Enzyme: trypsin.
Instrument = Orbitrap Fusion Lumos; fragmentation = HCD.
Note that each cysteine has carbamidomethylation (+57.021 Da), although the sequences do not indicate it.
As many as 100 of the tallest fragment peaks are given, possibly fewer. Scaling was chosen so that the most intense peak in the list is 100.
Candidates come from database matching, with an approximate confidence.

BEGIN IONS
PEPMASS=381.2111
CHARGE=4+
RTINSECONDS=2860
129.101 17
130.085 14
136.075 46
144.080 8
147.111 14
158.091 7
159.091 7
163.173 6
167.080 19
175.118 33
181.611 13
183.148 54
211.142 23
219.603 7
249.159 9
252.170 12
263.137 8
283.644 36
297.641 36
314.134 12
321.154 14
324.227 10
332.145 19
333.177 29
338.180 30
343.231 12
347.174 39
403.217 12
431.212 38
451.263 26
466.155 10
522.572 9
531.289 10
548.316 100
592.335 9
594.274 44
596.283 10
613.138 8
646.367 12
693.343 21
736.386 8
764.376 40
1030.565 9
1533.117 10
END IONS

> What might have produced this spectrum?
1. HGHVYVALPPLYR (99%)

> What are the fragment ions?
175.118 y1, 338.180 y2, 451.263 y3, 548.316 y4, 332.145 b3, 431.212 b4, 594.274 b5, 297.641 b5^2, 693.343 b6, 347.174 b6^2, 764.376 b7, 158.091 y1-17, 321.154 y2-17, 531.289 y4-17, 314.134 b3-18, 403.217 a4, 736.386 a7, 183.148 internal LP-28, 211.142 internal LP, 263.137 internal VY, 136.075 Y immonium

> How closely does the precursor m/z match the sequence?
Theoretical m/z = 381.2136, thus error = -6.5 ppm.

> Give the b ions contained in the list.
b3, b4, b5, b6 and b7.